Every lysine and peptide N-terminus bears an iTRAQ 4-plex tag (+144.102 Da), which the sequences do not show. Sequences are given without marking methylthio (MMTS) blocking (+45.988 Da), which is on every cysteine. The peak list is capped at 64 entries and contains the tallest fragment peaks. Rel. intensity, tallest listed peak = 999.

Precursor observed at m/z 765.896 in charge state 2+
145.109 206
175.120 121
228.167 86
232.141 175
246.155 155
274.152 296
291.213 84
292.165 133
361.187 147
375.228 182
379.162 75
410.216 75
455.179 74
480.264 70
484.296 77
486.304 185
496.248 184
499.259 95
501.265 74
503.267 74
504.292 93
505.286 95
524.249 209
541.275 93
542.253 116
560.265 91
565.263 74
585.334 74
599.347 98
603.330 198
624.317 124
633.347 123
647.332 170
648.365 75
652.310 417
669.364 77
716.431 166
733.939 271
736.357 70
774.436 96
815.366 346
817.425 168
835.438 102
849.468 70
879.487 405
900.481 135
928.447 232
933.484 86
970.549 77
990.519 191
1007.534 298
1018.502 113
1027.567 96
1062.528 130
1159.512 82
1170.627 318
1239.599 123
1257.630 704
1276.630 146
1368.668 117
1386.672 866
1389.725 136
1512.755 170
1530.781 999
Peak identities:
ion	m/z
y10	1257.630
b4	652.310
y7	879.487
b5	815.366
y9	1170.627
y8	1007.534
b1	274.152
b6	928.447
b3	524.249
whole tag	145.109
y8-NH3	990.519
a3	496.248
y3	375.228
y6	716.431
a1	246.155
b2	361.187
y1	175.120
internal SYQ	379.162
y5-H2O	585.334
Call: ESYQYLVESIR
Est. probability: 0.99
Mods: only the fixed ones | Molecular formula: C66[13C]3H107N16[15N]O22 | Theoretical neutral mass: 1529.7848 Da | Intensity explained: 41% | Source protein: Ubiquinone/menaquinone biosynthesis C-methyltransferase UbiE (ubiE, A0A2W1KLH6) | Location: 212-222 | Protein's organism: Acidithiobacillus ferrooxidans | Residues the ladder does not order: V7-E8, S9-I10

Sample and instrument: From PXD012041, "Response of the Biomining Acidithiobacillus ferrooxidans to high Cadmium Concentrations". The sample is from Acidithiobacillus ferrooxidans ATCC 53993. Cells washed, sonicated; proteins precipitated, reduced (TCEP), alkylated (MMTS), trypsin-digested, iTRAQ 4-plex labelled (114 control, 115 adapted 100 mM CdSO4, 116 75 mM CdSO4 shock), pooled; nanoLC C18 250 min gradient, TripleTOF 5600 IDA. Sample details: strain: ATCC 53993; material: cells; itraq mix: control (114), adapted to 100 mM CdSO4 (115), 60 min shock in 75 mM CdSO4 (116). Cleavage enzyme: trypsin. Acquired on TripleTOF 5600.